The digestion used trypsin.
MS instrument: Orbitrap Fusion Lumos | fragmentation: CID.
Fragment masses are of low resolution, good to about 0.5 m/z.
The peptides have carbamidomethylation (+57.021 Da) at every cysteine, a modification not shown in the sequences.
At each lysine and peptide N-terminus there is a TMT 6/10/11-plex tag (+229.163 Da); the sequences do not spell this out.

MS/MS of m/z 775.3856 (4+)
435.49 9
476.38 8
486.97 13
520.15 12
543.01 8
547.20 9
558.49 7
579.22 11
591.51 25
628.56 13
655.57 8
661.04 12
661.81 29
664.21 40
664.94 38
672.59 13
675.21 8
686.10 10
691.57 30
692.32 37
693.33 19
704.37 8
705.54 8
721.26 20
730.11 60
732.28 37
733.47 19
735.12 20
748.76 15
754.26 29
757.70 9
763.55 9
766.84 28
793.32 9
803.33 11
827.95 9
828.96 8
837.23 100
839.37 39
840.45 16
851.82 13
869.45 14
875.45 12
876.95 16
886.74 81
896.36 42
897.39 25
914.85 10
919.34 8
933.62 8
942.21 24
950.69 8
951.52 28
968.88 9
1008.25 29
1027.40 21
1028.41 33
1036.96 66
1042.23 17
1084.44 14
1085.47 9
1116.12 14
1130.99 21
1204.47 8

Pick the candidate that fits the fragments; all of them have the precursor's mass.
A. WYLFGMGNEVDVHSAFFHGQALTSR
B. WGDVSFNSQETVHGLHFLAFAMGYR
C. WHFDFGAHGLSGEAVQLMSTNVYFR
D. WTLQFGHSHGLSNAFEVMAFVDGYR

Chosen: A (WYLFGMGNEVDVHSAFFHGQALTSR).

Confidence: 0.99
Explained peaks:
476.38  y(4)
520.15  y(14)+++
547.20  y(5)
558.49  y(15)+++
579.22  b(2)
591.51  y(16)+++
664.21  a(3)
675.21  y(6)
691.57  y(19)+++
692.32  b(3)
693.33  b(3) isotope
730.11  y(13)++
732.28  y(7)
733.47  y(7) isotope
754.26  y(21)+++
837.23  y(15)++
839.37  b(4)
840.45  b(4) isotope
869.45  y(8)
886.74  y(16)++
896.36  b(5)
897.39  b(5) isotope
950.69  y(17)++
968.88  b(15)++
1027.40  b(6)
1036.96  y(19)++
1042.23  b(16)++
1084.44  b(7)
1085.47  b(7) isotope